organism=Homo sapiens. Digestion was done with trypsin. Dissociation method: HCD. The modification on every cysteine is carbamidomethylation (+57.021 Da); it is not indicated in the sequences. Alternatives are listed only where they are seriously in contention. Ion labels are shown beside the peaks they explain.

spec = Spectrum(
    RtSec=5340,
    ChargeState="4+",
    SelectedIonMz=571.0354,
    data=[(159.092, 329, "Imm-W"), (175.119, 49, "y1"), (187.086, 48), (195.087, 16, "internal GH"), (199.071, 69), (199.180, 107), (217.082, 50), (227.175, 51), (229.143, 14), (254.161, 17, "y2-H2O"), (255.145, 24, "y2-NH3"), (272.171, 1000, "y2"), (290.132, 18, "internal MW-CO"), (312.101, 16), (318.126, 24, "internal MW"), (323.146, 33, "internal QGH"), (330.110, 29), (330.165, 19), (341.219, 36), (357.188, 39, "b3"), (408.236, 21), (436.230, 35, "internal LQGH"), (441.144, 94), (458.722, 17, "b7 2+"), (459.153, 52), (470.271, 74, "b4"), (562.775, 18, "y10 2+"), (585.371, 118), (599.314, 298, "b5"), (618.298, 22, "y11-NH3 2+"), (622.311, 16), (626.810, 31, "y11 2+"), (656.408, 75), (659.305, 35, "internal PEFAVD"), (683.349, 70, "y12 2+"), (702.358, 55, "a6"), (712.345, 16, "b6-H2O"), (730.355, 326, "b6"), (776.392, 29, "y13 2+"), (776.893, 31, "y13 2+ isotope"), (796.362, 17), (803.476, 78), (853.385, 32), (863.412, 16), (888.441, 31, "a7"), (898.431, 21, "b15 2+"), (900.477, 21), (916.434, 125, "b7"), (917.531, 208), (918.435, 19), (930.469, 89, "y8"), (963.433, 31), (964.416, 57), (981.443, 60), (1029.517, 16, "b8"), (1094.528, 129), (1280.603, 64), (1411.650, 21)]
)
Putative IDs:
1. RAELEMWLQGHPEFAVDPR | 99%
Theoretical neutral mass: 2280.1110 Da
Cleavages seen: 11 of 18
Species: Homo sapiens